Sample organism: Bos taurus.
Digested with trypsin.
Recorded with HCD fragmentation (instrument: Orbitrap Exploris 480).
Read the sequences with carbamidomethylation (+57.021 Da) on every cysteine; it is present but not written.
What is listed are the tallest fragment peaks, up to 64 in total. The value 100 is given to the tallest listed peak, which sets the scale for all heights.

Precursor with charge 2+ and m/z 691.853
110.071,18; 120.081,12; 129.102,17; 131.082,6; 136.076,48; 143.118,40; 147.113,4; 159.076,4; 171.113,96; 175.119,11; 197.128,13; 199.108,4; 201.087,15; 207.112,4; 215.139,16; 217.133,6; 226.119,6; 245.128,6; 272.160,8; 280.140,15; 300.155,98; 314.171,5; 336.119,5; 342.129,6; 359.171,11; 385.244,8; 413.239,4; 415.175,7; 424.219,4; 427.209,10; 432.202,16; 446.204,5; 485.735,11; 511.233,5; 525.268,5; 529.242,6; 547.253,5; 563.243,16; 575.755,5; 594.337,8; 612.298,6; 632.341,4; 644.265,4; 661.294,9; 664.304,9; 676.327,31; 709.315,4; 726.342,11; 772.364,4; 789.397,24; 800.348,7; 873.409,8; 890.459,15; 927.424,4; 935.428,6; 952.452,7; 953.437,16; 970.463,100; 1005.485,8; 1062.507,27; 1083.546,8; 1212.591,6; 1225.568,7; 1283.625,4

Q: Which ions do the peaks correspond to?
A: 970.463 y(8)+; 300.155 b(3)+; 171.113 b(2)+; 136.076 imm. Y; 143.118 a(2)+; 953.437 y(8)-NH3+; 201.087 AE internal; 120.081 imm. F; 359.171 PFN internal; 485.735 y(8)++; 726.342 y(6)+; 661.294 PFNSTN internal; 1083.546 y(9)+; 873.409 y(7)+; 385.244 a(4)+; 272.160 a(3)+; 952.452 y(8)-H2O+; 245.128 PF internal; 612.298 y(5)+; 1212.591 y(10)+; 217.133 PF-CO internal; 446.204 PFNS internal; 525.268 y(4)+; 314.171 AEI internal; 547.253 PFNST internal; 413.239 b(4)+; 424.219 y(3)+; 709.315 y(6)-NH3+; 1283.625 y(11)+

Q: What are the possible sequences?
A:
- VAEIPFNSTNKY | 99%

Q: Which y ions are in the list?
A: y3, y4, y5, y6, y7, y8, y9, y10 and y11.